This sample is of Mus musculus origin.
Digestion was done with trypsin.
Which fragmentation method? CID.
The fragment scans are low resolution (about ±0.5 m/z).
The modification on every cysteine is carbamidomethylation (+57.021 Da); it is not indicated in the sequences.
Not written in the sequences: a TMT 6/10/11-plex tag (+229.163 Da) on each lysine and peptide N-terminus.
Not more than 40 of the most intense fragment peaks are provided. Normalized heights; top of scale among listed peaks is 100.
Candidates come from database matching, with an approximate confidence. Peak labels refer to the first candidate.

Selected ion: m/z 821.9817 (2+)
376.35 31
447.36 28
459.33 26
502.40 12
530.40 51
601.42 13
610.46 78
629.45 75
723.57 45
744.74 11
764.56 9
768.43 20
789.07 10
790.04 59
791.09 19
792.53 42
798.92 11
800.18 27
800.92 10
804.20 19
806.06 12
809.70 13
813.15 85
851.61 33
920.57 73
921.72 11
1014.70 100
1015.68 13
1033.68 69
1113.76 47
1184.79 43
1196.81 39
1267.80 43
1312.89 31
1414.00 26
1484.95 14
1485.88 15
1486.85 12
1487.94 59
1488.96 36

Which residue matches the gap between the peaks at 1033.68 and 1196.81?
The spacing of 163.13 matches tyrosine (Y), whose residue mass is 163.06.

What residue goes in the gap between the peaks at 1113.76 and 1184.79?
The spacing of 71.03 matches alanine (A), whose residue mass is 71.04.

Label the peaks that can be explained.
376.35 -> y1 +K, 447.36 -> y2 +A, 610.46 -> y3 +Y, 723.57 -> y4 +I, 851.61 -> y5 +Q, 1014.70 -> y6 +Y, 1113.76 -> y7 +V, 1184.79 -> y8 +A, 1312.89 -> y9 +Q, 459.33 -> b2 +TQ, 530.40 -> b3 +A, 629.45 -> b4 +V, 792.53 -> b5 +Y, 920.57 -> b6 +Q, 1033.68 -> b7 +I, 1196.81 -> b8 +Y, 1267.80 -> b9 +A, 502.40 -> a3, 601.42 -> a4, 764.56 -> a5, 813.15 -> precursor-H2O^2+, 921.72 -> b6 isotope

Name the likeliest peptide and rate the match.
1. TQAVYQIYAK (99%)

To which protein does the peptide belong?
Protein C-mannosyl-transferase DPY19L3 (Dpy19l3, Q71B07), residues 608 to 617.